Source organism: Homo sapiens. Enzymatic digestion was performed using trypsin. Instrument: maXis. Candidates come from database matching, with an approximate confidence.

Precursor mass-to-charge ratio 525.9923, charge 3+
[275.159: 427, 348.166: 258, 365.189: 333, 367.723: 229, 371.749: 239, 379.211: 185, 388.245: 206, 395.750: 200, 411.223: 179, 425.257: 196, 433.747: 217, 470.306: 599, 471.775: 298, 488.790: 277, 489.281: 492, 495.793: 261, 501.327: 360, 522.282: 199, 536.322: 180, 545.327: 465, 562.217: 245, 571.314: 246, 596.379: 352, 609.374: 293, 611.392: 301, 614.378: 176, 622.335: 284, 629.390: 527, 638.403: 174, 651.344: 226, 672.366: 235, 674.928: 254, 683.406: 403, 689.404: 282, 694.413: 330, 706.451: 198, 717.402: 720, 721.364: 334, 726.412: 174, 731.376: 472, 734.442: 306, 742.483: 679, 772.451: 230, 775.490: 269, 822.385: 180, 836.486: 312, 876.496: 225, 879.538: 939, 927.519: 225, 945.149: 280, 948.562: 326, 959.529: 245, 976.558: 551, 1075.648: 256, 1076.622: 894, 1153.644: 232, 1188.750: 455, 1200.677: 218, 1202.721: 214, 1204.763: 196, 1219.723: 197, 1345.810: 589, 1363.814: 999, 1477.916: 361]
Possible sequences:
#1 VIEKVQHIQLLQK 90%
Modifications: none
Formula: C72H126N20O19
Calculated monoisotopic mass: 1574.9508 Da
Precursor mass error: +2.7 ppm
Share of listed intensity explained: 27%
Taxon: Homo sapiens
Residues whose order the peaks leave open: V1-I2, E3-K4, V5-Q6, Q9-K13
Annotated peaks:
- 1363.814: y11
- 879.538: y7
- 742.483: y6
- 470.306: b4
- 1345.810: y11-H2O
- 629.390: y5
- 545.327: y9-NH3^2
- 609.374: y10-NH3^2
- 495.793: y8-NH3^2
- 371.749: y6^2
- 379.211: int QHI